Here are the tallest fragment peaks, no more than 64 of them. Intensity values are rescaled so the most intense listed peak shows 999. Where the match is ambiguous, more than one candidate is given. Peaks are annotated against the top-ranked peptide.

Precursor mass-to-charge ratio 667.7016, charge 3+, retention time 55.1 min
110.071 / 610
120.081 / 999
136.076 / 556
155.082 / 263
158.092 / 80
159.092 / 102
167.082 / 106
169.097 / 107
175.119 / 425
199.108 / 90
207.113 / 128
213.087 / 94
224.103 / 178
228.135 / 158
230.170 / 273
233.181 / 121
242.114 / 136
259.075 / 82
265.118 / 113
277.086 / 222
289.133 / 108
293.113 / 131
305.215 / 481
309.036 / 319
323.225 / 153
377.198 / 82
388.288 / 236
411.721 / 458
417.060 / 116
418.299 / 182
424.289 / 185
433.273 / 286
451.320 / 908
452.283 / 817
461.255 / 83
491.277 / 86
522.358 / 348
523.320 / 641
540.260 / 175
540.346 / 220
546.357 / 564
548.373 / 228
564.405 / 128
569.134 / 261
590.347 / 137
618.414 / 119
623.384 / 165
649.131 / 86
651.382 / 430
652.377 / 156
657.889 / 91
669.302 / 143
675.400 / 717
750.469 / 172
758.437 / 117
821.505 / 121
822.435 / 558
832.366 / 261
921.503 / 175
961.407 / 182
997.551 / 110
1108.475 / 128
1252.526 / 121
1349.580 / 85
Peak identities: y1 +K[+304.2071] at 451.320 | y2 +A at 522.358 | y4 +VE at 750.469 | y5 +A at 821.505 | b2 +[+304.2071]-GA at 433.273 | b3 +L at 546.357 | b4 +E at 675.400 | b5 +M[+15.9949] at 822.435 | b6 +V at 921.503 | b5-CH4SO at 758.437 | intact tag at 305.215
Sequence: [+304.2071]-GALEM[+15.9949]VQMAVEAK[+304.2071] (prob. 99%)
Mods: a TMTpro tag on the N-terminus, oxidation on M5 and a TMTpro tag on K13
Monoisotopic mass: 2000.0932 Da
Error: -5.1 ppm
Intensity explained: 28%
Backbone bonds with an ion: 9 of 12
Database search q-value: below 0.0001
Organism: Homo sapiens
Precursor neutral mass: 2000.083 Da
Stretches of unproven order: G1-A2, Q7-M8, V10-E11

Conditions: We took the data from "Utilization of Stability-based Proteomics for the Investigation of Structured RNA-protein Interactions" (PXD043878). Origin (species): Homo sapiens. Sample details: strain: LNCaP; material: nuclear lysate. The proteins were cleaved with trypsin. Peptides were fragmented with HCD and the spectra were recorded on Orbitrap Exploris 480.